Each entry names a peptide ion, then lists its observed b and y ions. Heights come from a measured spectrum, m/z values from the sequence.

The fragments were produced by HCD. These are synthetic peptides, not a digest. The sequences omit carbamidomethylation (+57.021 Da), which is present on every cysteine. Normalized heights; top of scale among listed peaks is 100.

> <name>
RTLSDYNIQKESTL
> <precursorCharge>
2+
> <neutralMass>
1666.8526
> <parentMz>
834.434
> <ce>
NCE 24
233.15=5% (y2)
320.18=2% (y3)
371.24=5% (b3)
425.71=3% (b7++)
449.22=6% (y4)
458.27=3% (b4)
482.25=5% (b8++)
546.28=2% (b9++)
573.30=37% (b5)
577.32=31% (y5)
610.33=5% (b10++)
674.85=100% (b11++)
705.38=17% (y6)
718.36=56% (b12++)
736.36=9% (b6)
768.89=46% (b13++)
818.46=5% (y7)
850.41=24% (b7)
932.50=3% (y8)
963.49=41% (b8)
1091.55=53% (b9)
1095.57=15% (y9)
1219.64=13% (b10)
1297.63=1% (y11)
1348.69=2% (b11)

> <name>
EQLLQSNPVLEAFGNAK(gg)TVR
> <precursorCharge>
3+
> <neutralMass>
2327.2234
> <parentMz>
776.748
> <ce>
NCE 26
175.12=8% (y1)
258.11=41% (b2)
274.19=3% (y2)
371.19=32% (b3)
375.24=13% (y3)
430.24=4% (y7++)
484.28=11% (b4)
503.78=7% (y8++)
539.29=8% (y9++)
603.81=5% (y10++)
612.34=8% (b5)
617.37=11% (y4)
660.36=9% (y11++)
688.41=8% (y5)
699.37=3% (b6)
758.42=50% (y13++)
802.45=14% (y6)
813.41=15% (b7)
815.44=15% (y14++)
858.96=48% (y15++)
859.47=100% (y7)
910.46=1% (b8)
922.98=52% (y16++)
979.53=39% (y17++)
1006.54=44% (y8)
1009.53=7% (b9)
1036.07=23% (y18++)
1077.58=38% (y9)
1122.62=3% (b10)
1206.62=34% (y10)
1319.71=25% (y11)
1418.78=2% (y12)
1515.83=10% (y13)

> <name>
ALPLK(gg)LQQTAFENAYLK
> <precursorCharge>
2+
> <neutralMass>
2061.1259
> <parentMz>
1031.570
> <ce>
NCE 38
147.11=86% (y1)
185.13=42% (b2)
260.20=95% (y2)
282.18=68% (b3)
395.27=8% (b4)
423.26=100% (y3)
494.30=58% (y4)
608.34=81% (y5)
637.40=28% (b5)
737.38=68% (y6)
884.45=58% (y7)
955.49=63% (y8)
1056.54=66% (y9)
1184.59=47% (y10)
1312.65=38% (y11)
1425.74=49% (y12)

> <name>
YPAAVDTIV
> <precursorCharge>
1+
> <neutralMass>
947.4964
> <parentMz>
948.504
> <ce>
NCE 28
231.17=3% (y2)
261.12=31% (b2)
332.16=46% (b3)
403.20=98% (b4)
502.27=98% (b5)
617.29=100% (b6)
718.34=79% (b7)
785.44=32% (y8)
831.42=76% (b8)

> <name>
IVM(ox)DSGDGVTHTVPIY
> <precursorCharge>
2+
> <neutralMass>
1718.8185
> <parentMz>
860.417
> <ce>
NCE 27
182.08=3% (y1)
213.16=19% (b2)
295.17=8% (y2)
360.20=15% (b3)
392.22=100% (y3)
475.22=5% (b4)
491.29=3% (y4)
562.25=4% (b5)
615.28=8% (b12++)
664.81=7% (b13++)
713.34=9% (b14++)
729.39=3% (y6)
734.30=2% (b7)
754.34=1% (y14++)
769.88=2% (b15++)
791.32=2% (b8)
830.44=4% (y7)
890.39=2% (b9)
986.53=4% (y9)
991.44=1% (b10)
1101.56=2% (y10)
1128.50=3% (b11)
1158.58=7% (y11)
1229.55=10% (b12)
1245.61=5% (y12)
1328.62=37% (b13)
1360.64=8% (y13)
1507.67=7% (y14)

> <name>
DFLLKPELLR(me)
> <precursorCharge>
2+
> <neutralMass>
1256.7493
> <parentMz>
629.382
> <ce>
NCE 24
189.13=7% (y1)
263.10=21% (b2)
302.22=1% (y2)
376.19=58% (b3)
385.25=8% (y6++)
415.30=2% (y3)
441.79=7% (y7++)
489.27=25% (b4)
498.33=27% (y8++)
571.87=31% (y9++)
617.37=2% (b5)
641.40=100% (y5)
769.49=39% (y6)
843.46=2% (b7)
882.58=19% (y7)
995.66=4% (y8)
1069.63=2% (b9)

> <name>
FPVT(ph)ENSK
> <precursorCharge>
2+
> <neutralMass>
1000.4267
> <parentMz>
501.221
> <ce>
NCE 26
147.11=7% (y1)
234.14=3% (y2)
245.13=11% (b2)
344.20=3% (b3)
348.19=3% (y3)
379.16=1% (y6++)
427.69=100% (y7++)
477.23=4% (y4)
654.25=1% (b5)
658.24=4% (y5)
757.31=9% (y6)
768.30=1% (b6)
854.37=16% (y7)

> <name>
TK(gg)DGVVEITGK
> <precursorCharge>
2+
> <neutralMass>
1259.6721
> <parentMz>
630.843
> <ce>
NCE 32
147.11=11% (y1)
204.13=25% (y2)
305.18=45% (y3)
344.19=18% (b2)
418.27=19% (y4)
459.22=14% (b3)
516.24=2% (b4)
547.31=19% (y5)
580.32=13% (y10++)
615.31=8% (b5)
646.38=26% (y6)
714.38=10% (b6)
745.45=4% (y7)
802.47=33% (y8)
843.42=10% (b7)
917.49=100% (y9)
956.50=4% (b8)

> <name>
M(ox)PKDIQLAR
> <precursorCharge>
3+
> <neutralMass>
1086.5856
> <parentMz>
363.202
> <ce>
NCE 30
175.12=45% (y1)
246.16=62% (y2)
359.24=100% (y3)
422.26=9% (y7++)
487.30=19% (y4)
488.22=16% (b4)
601.30=12% (b5)
715.41=12% (y6)

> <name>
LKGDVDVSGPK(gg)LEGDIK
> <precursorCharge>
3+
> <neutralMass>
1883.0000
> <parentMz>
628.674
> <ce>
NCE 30
147.11=42% (y1)
242.19=34% (b2)
260.20=93% (y2)
314.67=4% (b6++)
375.22=5% (y3)
414.23=9% (b4)
432.25=26% (y4)
507.28=100% (y8++)
513.30=12% (b5)
535.80=60% (y9++)
561.29=30% (y5)
579.31=46% (y10++)
605.82=7% (b11++)
628.33=100% (b6)
628.85=32% (y11++)
674.37=48% (y6)
686.36=8% (y12++)
727.40=29% (b7)
735.89=6% (y13++)
793.41=14% (y14++)
812.91=30% (b15++)
814.43=14% (b8)
821.92=46% (y15++)
871.45=25% (b9)
885.97=25% (y16++)
916.51=16% (y7)
1013.56=29% (y8)
1070.58=38% (y9)
1157.62=55% (y10)
1256.68=7% (y11)
1371.71=4% (y12)

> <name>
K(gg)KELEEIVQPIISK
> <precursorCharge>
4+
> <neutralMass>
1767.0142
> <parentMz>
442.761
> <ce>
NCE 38
147.11=41% (y1)
186.12=5% (b2++)
234.14=73% (y2)
279.19=15% (y5++)
347.23=55% (y3)
371.24=9% (b2)
371.71=6% (b5++)
436.23=20% (b6++)
460.31=18% (y4)
492.77=6% (b7++)
557.37=62% (y5)
606.34=7% (b9++)
613.37=8% (b4)
742.41=23% (b5)
871.45=100% (b6)
984.54=30% (b7)